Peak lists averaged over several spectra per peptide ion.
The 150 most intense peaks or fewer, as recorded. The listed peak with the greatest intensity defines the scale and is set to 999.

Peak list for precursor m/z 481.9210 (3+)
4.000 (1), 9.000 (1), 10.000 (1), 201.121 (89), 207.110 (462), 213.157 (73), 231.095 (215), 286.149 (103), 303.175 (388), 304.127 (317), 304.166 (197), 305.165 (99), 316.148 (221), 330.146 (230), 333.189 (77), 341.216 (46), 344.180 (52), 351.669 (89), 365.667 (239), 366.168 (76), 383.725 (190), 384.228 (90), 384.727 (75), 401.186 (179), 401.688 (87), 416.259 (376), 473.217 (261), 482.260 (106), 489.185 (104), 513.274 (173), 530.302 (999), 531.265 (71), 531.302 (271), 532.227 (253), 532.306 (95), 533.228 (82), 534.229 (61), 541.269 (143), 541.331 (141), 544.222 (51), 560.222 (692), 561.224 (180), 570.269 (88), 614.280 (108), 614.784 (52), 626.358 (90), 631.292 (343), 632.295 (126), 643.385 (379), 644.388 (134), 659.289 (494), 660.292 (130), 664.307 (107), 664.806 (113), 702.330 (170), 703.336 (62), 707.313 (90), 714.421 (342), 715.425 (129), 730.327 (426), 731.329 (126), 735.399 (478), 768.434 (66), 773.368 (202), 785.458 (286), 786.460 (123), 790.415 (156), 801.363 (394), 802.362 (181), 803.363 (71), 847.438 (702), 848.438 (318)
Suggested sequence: C[Carbamidomethyl]RDGAVAALNLGAR
Confidence: 99%
Chemical formula: C58H102N22O19S | Theoretical neutral mass: 1442.7412 Da | Matched intensity: 63% | Backbone bonds with an ion: 8 of 13
Peaks accounted for:
| m/z | ion |
|---|---|
| 286.149 | y3-NH3 |
| 303.175 | y3 |
| 330.146 | b6^2 |
| 341.216 | internal LNL |
| 365.667 | b7^2 |
| 366.168 | b7^2 13C |
| 401.186 | b8^2 |
| 401.688 | b8^2 13C |
| 416.259 | y4 |
| 489.185 | b4 |
| 513.274 | y5-NH3 |
| 530.302 | y5 |
| 531.302 | y5 13C |
| 532.227 | a5 |
| 532.306 | y5 13C2 |
| 533.228 | a5 13C |
| 534.229 | a5 13C2 |
| 560.222 | b5 |
| 561.224 | b5 13C |
| 626.358 | y6-NH3 |
| 631.292 | a6 |
| 632.295 | a6 13C |
| 643.385 | y6 |
| 644.388 | y6 13C |
| 659.289 | b6 |
| 660.292 | b6 13C |
| 702.330 | a7 |
| 703.336 | a7 13C |
| 714.421 | y7 |
| 715.425 | y7 13C |
| 730.327 | b7 |
| 731.329 | b7 13C |
| 768.434 | y8-NH3 |
| 773.368 | a8 |
| 785.458 | y8 |
| 786.460 | y8 13C |
| 801.363 | b8 |
| 802.362 | b8 13C |
| 803.363 | b8 13C2 |

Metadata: Taxonomy: Zea mays. Fragmentation = CID.